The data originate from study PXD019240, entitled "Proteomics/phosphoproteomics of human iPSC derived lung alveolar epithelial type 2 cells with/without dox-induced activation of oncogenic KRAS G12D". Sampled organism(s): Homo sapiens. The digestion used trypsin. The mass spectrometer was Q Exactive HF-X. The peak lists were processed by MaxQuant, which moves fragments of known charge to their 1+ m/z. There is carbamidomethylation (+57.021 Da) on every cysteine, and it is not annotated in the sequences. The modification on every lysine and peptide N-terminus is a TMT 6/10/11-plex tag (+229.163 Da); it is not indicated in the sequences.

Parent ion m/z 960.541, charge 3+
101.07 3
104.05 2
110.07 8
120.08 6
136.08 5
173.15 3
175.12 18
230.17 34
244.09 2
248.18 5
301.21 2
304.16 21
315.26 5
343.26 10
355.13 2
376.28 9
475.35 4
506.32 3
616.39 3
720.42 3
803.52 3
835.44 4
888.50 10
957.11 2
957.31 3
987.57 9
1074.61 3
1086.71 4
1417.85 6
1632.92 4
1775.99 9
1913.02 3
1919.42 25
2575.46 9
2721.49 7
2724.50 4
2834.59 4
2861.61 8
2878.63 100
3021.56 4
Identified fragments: 175.12 y1; 304.16 y2; 301.21 b1; 616.39 b4; 888.50 b7; 987.57 b8; 1074.61 b9; 230.17 whole tag
Possible sequences:
* ATTLSNAVSSLASTGLSLTKVDER 0.90
PTMs: only the fixed ones | Molecular formula: C117[13C]8H217N31[15N]2O43 | Matched intensity: 27% | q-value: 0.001 | Neutral mass: 2878.601 Da